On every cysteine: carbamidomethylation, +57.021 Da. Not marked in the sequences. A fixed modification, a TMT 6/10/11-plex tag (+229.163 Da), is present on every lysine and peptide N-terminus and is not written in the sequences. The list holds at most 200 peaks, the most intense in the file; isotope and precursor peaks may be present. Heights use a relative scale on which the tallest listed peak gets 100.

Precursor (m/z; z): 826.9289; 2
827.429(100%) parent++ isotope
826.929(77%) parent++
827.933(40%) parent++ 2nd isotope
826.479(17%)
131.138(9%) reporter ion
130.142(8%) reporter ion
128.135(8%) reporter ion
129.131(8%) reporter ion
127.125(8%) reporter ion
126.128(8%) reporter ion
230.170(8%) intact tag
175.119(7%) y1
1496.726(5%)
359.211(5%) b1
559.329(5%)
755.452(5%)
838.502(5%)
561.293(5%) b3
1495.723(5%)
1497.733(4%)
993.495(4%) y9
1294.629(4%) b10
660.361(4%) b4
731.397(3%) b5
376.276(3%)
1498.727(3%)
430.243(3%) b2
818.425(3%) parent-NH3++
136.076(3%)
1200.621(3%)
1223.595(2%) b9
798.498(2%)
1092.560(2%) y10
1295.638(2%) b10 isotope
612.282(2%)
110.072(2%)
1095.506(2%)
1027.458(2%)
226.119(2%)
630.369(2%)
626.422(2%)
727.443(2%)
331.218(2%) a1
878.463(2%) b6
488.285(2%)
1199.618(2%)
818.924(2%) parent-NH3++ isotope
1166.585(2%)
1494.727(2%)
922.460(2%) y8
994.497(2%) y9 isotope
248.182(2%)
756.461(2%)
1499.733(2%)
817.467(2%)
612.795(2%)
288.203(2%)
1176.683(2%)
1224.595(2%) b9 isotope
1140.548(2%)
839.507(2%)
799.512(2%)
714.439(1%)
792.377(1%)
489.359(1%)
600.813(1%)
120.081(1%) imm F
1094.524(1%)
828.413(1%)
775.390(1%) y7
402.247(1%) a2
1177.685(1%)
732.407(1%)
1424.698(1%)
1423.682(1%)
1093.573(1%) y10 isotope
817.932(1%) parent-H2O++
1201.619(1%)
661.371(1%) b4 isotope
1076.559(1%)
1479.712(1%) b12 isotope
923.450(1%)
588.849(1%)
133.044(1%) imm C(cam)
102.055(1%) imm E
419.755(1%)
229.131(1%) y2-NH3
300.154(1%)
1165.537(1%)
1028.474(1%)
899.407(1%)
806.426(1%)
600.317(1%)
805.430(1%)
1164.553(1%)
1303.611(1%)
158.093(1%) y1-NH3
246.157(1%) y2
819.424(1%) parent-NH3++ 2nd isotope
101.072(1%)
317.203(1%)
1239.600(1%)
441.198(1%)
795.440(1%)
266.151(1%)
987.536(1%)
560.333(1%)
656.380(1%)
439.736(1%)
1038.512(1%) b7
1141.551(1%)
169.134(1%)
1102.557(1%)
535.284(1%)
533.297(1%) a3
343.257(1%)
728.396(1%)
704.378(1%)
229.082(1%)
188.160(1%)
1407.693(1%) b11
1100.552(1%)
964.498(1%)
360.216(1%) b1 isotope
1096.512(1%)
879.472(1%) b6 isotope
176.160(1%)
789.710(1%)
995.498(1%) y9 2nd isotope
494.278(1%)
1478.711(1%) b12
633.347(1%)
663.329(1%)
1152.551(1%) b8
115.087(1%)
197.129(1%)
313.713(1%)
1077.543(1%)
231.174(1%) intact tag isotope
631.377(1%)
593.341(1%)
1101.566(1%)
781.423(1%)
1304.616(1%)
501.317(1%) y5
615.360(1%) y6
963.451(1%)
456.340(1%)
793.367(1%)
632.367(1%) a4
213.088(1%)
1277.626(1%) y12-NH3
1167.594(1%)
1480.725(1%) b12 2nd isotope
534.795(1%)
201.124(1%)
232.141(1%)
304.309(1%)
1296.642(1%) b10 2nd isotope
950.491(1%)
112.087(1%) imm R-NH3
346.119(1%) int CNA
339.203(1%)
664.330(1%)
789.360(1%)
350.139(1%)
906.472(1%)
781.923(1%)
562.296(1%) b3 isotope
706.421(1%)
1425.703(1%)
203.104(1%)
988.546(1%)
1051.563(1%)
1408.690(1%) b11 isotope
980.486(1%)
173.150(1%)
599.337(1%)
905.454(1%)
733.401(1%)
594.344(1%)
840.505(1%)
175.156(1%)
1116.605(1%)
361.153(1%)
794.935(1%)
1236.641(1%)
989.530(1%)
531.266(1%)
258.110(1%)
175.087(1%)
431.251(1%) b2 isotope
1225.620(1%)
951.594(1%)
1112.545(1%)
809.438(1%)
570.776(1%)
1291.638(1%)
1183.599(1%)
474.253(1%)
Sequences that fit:
1. EAMVAFCNAAIAR - very strong
Modifications: only the fixed ones | Chemical formula: C68[13C]4H118N19[15N]O20S2 | Precursor mass error: +3.3 ppm | Matched intensity: 68% | Bonds covered: 12 of 12 | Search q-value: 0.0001 | Protein: Golgin subfamily A member 2 (Golga2, Q62839) | Location: 730-742 | Protein's organism: Rattus norvegicus | Order not fixed by the main ion series: none
Likely also present: STSQALFSDLAER, 2+, precursor 827.44. Ions: y4 488.285, b5 704.378, b6 817.467, y8 950.491, b8 1051.563, b9 1166.585

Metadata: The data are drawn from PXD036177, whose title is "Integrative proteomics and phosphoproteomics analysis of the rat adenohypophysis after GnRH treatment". Sample source (organism): Rattus norvegicus. The sample: material: adenohypophysis; multiplexed conditions: negative control and GnRH (gonadorelin) treated. Cleaved with trypsin. For these measurements the instrument was Q Exactive HF and fragmentation was done by HCD.